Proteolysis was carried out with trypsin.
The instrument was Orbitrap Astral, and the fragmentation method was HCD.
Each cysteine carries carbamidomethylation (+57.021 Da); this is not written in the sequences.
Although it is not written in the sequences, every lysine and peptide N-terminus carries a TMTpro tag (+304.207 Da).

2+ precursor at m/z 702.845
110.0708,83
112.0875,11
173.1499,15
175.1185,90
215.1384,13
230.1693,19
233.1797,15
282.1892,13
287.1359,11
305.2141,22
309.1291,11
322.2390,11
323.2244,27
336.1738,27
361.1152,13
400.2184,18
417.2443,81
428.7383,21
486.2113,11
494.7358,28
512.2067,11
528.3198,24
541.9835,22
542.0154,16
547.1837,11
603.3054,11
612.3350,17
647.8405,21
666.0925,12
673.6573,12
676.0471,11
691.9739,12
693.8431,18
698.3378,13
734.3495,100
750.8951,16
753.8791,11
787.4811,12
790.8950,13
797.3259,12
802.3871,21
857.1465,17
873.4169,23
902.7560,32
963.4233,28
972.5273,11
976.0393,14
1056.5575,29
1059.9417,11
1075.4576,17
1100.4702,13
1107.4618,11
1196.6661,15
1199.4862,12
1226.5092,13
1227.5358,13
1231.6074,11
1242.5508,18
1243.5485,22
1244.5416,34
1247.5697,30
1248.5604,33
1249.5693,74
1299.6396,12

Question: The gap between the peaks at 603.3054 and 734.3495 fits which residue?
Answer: Gap 131.0441: methionine (M), residue mass 131.0405.

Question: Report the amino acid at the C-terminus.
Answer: Arginine, R.

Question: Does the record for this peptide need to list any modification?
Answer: No reportable modification.

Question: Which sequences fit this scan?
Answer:
* HNDMADLER (high)

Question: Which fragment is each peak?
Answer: 175.1185 y1, 417.2443 y3, 603.3054 y5, 734.3495 y6, 963.4233 y8, 802.3871 b4, 873.4169 b5, 494.7358 b6++, 287.1359 y2-NH3, 400.2184 y3-NH3, 486.2113 b6-NH3++, 528.3198 a2, 693.8431 precursor-H2O++, 361.1152 int(NDM), 110.0708 H immonium, 112.0875 R-NH3 immonium, 305.2141 intact tag

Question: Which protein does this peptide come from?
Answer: Serine palmitoyltransferase 1 (SPTLC1, O15269), residues 211 to 219.

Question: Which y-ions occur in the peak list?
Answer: y1, y3, y5, y6 and y8.

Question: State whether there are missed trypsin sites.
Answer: None.